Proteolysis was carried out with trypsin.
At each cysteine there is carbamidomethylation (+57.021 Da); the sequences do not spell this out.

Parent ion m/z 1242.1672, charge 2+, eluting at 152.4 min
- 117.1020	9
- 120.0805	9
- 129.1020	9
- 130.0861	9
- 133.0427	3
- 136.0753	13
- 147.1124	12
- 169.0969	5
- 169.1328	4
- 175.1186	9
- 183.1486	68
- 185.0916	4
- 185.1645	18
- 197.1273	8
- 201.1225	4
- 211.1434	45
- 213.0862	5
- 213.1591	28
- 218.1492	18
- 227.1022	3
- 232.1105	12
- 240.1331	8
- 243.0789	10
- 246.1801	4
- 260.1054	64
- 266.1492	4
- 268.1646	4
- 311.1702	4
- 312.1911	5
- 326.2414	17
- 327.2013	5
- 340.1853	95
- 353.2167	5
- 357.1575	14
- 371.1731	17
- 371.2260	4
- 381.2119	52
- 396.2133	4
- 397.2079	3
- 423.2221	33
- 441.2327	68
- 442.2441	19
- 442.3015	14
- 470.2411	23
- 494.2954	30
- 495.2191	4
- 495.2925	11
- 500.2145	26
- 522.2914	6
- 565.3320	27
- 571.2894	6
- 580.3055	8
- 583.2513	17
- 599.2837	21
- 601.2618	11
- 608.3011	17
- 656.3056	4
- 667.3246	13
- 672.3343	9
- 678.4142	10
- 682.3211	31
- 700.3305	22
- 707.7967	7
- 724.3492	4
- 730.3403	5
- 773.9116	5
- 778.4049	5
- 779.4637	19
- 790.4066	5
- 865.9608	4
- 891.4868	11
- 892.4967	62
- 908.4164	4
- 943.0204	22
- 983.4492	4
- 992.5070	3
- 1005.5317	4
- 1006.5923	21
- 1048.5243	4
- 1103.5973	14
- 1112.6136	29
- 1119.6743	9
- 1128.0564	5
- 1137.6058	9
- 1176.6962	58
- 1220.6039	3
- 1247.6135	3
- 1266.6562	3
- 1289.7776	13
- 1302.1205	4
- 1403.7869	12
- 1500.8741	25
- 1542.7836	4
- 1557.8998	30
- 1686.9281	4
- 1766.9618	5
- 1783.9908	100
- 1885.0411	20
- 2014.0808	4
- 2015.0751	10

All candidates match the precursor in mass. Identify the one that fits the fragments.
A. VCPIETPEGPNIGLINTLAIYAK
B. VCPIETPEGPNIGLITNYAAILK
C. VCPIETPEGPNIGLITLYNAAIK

(A)
Matched b and y ions stand at 26 for A, 22 for B and 21 for C.

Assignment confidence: 0.99
Explained peaks: y1 (147.1124); y2 (218.1492); y3 (381.2119); y4 (494.2954); y5 (565.3320); y6 (678.4142); y7 (779.4637); y9 (1006.5923); y10 (1119.6743); y11 (1176.6962); y12 (1289.7776); y14 (1500.8741); y15 (1557.8998); y16 (1686.9281); y17 (1783.9908); y17(2+) (892.4967); y18 (1885.0411); y18(2+) (943.0204); y19 (2014.0808); y21(2+) (1112.6136); b2 (260.1054); b3 (357.1575); b4 (470.2411); b5 (599.2837); b6 (700.3305); b9 (983.4492); y1-H2O (129.1020); y1-NH3 (130.0861); y2-NH3 (201.1225); y17-NH3 (1766.9618); y21-H2O(2+) (1103.5973); b6-H2O (682.3211); b8-H2O (908.4164); a2 (232.1105); a4 (442.2441); a5 (571.2894); a6 (672.3343); int(PI-CO) (183.1486); int(PI) (211.1434); int(PE) (227.1022); int(PIE) (340.1853); int(CPI) (371.1731); int(PIET) (441.2327); int(PEGPN) (495.2191); int(PNIGL) (495.2925); int(CPIE) (500.2145); int(PEGPNI) (608.3011); int(PIETPE) (667.3246); C(cam) immonium (133.0427); Y immonium (136.0753); y19 M+1 (2015.0751)